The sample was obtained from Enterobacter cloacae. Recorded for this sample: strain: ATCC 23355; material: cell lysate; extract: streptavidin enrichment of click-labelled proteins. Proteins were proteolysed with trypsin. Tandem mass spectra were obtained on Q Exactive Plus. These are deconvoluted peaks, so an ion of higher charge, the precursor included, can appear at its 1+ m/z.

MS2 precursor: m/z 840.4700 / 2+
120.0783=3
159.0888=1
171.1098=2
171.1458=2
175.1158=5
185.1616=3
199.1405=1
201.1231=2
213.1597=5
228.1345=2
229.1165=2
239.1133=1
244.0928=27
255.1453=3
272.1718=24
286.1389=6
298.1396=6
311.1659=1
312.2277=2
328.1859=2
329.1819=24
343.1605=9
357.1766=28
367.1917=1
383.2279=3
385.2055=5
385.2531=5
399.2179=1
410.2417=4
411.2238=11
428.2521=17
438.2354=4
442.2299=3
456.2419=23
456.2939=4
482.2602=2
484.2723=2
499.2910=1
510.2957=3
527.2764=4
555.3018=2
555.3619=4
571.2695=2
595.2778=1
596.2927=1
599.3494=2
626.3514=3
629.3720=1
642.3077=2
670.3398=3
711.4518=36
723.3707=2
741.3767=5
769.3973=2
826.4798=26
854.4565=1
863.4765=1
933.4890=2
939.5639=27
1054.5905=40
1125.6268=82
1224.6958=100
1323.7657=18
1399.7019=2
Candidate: AGDLVVADIDGVVAIPR
Probability: 99%
Competing matches: -
Mods: none
Theoretical neutral mass: 1678.9254 Da
Mass error: +0.0 ppm
Cleavages seen: 12 of 16
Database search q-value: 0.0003
Observed mass: 1678.925 Da
Order taken from the database: A1-D3, G11-V12, P16-R17
Matched peaks:
201.1231  int DL-CO
213.1597  int LV
229.1165  int DL
244.0928  b3
255.1453  y2-NH3
272.1718  y2
286.1389  int GDL
312.2277  int LVV
328.1859  int DLV
329.1819  a4
357.1766  b4
385.2055  int GDLV
385.2531  y3
428.2521  a5
438.2354  b5-H2O
456.2419  b5
456.2939  y4
555.3619  y5
626.3514  b7
711.4518  y7
723.3707  b8-H2O
741.3767  b8
826.4798  y8
854.4565  b9
939.5639  y9
1054.5905  y10
1125.6268  y11
1224.6958  y12
1323.7657  y13